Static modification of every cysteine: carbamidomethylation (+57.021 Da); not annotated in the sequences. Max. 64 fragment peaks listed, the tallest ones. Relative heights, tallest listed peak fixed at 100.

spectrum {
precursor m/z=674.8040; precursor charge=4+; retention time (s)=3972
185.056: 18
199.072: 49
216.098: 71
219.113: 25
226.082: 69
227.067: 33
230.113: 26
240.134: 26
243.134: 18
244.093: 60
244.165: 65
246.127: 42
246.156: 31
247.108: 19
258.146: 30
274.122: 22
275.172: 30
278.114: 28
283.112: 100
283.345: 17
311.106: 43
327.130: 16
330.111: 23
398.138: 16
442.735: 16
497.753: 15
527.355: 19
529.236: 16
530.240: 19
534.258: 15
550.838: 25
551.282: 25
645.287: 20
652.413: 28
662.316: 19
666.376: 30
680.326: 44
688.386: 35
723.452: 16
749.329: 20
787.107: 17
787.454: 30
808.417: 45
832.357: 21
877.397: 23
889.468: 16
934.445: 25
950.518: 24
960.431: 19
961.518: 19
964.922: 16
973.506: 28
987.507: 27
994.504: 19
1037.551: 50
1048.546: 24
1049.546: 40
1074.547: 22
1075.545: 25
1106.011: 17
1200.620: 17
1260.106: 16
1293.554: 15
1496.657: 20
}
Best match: NENQDTQIEKEDEEWKEFEQK
Match confidence: probable, 90%
Formula: C114H170N30O46 | Precursor mass error: -0.6 ppm | Explained intensity: 30% | From protein: CDV3 homolog (CDV3, E6ZJ81) | Position in protein: 53-73 | Taxon: Dicentrarchus labrax | Measured neutral mass: 2695.187 Da
Fragment matches: {"a2": 216.098, "b2-H2O": 226.082, "b2-NH3": 227.067, "b2": 244.093, "y2-NH3": 258.146, "y2": 275.172, "y7^2": 497.753, "y4-NH3": 534.258, "y4": 551.282, "y5-H2O": 662.316, "y5": 680.326, "y6": 808.417, "y13^2": 877.397, "y7": 994.504, "y17^2": 1106.011, "y11": 1496.657}

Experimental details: The sample under study is from Dicentrarchus labrax. The sample: material: liver; time: 85 days of feeding. Digestion: trypsin. MS used: Q Exactive.